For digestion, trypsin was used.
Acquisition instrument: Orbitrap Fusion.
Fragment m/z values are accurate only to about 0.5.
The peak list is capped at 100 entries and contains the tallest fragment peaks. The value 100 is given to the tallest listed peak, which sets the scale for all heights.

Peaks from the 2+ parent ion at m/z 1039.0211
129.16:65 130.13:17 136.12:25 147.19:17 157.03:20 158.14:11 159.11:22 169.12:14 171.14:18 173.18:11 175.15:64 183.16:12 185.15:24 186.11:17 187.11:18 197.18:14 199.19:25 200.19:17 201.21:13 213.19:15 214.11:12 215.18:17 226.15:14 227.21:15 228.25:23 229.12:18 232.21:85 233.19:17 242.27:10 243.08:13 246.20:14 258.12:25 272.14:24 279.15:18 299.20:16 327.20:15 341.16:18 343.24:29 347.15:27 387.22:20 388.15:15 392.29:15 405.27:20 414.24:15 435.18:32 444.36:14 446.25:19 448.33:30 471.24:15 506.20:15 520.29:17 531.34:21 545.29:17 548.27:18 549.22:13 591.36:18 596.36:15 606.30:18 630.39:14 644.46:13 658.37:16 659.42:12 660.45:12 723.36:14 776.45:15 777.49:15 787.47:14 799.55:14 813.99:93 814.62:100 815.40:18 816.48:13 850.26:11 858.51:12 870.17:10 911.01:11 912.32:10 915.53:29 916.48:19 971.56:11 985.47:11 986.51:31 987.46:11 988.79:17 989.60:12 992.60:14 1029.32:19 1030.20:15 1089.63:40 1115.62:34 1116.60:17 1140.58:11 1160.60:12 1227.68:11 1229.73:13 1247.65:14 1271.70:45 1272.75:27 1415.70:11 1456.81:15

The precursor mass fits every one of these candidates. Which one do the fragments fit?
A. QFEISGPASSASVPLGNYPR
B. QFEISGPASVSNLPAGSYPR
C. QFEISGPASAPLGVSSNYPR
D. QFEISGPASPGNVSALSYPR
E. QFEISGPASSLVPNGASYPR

C
For the b and y ions, the match counts are 12 for A, 9 for B, 14 for C, 8 for D and 8 for E.

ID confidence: near certain
Peak labels: {"175.15": "y(1)", "272.14": "y(2)", "435.18": "y(3)", "723.36": "y(6)", "992.60": "y(9)", "1089.63": "y(10)", "545.29": "y(10)^2+", "1160.60": "y(11)", "1247.65": "y(12)", "1415.70": "y(14)", "405.27": "b(3)", "157.03": "y(1)-H2O", "531.34": "y(4)-H2O", "258.12": "b(2)-H2O", "387.22": "b(3)-H2O", "644.46": "b(6)-H2O", "971.56": "b(10)-NH3", "136.12": "imm Y"}